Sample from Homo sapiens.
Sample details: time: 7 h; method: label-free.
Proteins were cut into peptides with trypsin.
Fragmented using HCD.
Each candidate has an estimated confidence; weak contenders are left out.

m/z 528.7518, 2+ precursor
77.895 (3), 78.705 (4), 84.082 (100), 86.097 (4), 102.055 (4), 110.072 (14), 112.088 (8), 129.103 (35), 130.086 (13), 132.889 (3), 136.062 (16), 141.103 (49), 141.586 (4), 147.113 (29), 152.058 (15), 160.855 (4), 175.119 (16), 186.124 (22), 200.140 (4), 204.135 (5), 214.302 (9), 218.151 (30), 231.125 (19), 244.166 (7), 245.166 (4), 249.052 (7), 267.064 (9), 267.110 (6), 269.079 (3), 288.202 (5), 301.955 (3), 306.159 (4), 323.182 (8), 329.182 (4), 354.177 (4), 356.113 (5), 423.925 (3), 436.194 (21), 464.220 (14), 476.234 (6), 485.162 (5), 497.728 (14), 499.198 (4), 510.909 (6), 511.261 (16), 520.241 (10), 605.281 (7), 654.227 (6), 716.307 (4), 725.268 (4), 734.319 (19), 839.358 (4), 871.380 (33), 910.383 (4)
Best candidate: [+57.0215]-KHEEEEAK - fairly confident, 85%
PTMs: carbamidomethylation on the N-terminus | Chemical formula: C43H69N13O18 | Error: +0.7 ppm | Explained intensity: 57% | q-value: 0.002 | From protein: Proteasome subunit alpha type-4 (PSMA4, P25789) | Protein positions: 239-246 | Taxon: Homo sapiens | Neutral mass: 1055.489 Da | Stretches of unproven order: none
Annotation: 147.113 y1 | 218.151 y2 | 476.234 y4 | 605.281 y5 | 734.319 y6 | 871.380 y7 | 436.194 y7 2+ | 186.124 b1 | 323.182 b2 | 839.358 b6 | 910.383 b7 | 129.103 y1-H2O | 130.086 y1-NH3 | 200.140 y2-H2O | 329.182 y3-H2O | 716.307 y6-H2O | 306.159 b2-NH3 | 520.241 prec-NH3 2+ | 84.082 imm. K-NH3 | 102.055 imm. E | 110.072 imm. H